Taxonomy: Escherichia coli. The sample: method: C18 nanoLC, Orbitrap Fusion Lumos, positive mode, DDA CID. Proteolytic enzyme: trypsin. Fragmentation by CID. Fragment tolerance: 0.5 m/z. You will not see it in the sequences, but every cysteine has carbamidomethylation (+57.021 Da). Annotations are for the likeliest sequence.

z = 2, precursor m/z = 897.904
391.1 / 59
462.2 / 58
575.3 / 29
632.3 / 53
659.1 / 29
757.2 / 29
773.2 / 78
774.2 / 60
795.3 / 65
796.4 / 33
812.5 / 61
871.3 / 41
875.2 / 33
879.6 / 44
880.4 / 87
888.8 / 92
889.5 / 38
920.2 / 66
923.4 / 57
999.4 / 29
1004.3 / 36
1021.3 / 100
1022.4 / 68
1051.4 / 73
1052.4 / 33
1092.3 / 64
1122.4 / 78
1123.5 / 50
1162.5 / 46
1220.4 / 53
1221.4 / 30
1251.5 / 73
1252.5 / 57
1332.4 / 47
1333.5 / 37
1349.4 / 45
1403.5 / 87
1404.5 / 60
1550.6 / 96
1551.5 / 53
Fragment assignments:
575.3: b_5
659.1: y_5
757.2: b_7-17
773.2: y_6
875.2: b_8
888.8: precursor-18^2+
920.2: y_7
1004.3: b_9-18
1021.3: y_8
1092.3: y_9
1220.4: y_10
1221.4: y_10 isotope
1251.5: b_11
1252.5: b_11 isotope
1349.4: y_11
Best candidate: AFNIEQATFNDYM(+31.99)AK (good)
Formula: C79H115N19O27S
Theoretical neutral mass: 1793.7931 Da
Backbone bonds with an ion: 8 of 14
Protein's organism: Escherichia coli
Order taken from the database: A1-I4, Y12-K15